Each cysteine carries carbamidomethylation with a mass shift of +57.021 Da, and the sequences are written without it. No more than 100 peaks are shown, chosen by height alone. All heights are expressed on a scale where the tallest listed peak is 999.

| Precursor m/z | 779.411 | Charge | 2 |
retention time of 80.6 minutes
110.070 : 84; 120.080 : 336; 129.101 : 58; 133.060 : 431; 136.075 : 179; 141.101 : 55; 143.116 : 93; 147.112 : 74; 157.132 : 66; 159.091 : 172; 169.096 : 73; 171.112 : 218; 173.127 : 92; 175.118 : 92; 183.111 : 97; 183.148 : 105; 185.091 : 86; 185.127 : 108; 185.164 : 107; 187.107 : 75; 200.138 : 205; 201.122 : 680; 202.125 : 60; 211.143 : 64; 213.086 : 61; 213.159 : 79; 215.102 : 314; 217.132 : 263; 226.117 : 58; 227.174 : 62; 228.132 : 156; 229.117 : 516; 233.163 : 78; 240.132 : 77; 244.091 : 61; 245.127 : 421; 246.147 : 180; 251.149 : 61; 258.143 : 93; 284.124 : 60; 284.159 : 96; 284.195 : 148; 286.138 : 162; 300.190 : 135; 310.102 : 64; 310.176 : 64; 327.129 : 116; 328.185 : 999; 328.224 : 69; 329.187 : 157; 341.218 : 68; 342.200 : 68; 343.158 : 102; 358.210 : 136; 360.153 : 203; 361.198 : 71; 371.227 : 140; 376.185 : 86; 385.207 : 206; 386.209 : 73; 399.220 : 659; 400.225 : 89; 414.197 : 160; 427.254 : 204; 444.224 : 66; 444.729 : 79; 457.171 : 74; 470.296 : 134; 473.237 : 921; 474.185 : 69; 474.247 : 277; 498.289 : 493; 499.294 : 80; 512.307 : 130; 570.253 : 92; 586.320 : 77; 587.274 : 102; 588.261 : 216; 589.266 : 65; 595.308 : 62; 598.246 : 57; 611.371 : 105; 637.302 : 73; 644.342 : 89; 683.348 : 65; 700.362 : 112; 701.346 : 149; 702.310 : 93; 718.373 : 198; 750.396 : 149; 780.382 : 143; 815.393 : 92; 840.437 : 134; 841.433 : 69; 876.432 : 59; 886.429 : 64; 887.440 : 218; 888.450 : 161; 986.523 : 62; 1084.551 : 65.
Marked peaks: y1 +N = 133.060 | y2 +L = 246.147 | y4 +ID = 474.247 | y6 +PF = 718.373 | b2 +VD = 215.102 | b3 +I = 328.185 | b4 +V = 427.254 | b5 +A = 498.289 | b6 +I = 611.371 | b8 +ND = 840.437 | b10 +PF = 1084.551 | y2-H2O = 228.132 | y2-NH3 = 229.117 | y3-H2O = 343.158 | y6-H2O = 700.362 | y6-NH3 = 701.346 | y7-H2O = 815.393 | b3-H2O = 310.176 | a2 = 187.107 | a3 = 300.190 | a5 = 470.296 | int IVA = 284.195 | int NDP = 327.129 | int IDL = 342.200 | int PFI = 358.210 | int DPF = 360.153 | int FID = 376.185 | int DIVA = 399.220 | int AIND = 414.197 | int DPFI = 473.237 | int PFIDL = 586.320 | imm F = 120.080 | b3 13C = 329.187 | int DIVA 13C = 400.225 | b5 13C = 499.294 | b8 13C = 841.433
Potential peptides:
1. VDIVAINDPFIDLN | 99%
PTMs: none | Monoisotopic mass: 1556.8086 Da | Source protein: Glyceraldehyde-3-phosphate dehydrogenase (GAPDH, P04406) | Residues: 28-41 | Species: Homo sapiens | Cleavage: one end was not made by the enzyme | Order not shown by the fragments: V1-D2, N7-D8, P9-F10, I11-D12

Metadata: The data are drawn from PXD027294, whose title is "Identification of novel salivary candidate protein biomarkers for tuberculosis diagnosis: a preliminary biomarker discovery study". Organism: Homo sapiens. Experimental condition: material: saliva. The digestion used trypsin. Instrument: Q Exactive, HCD.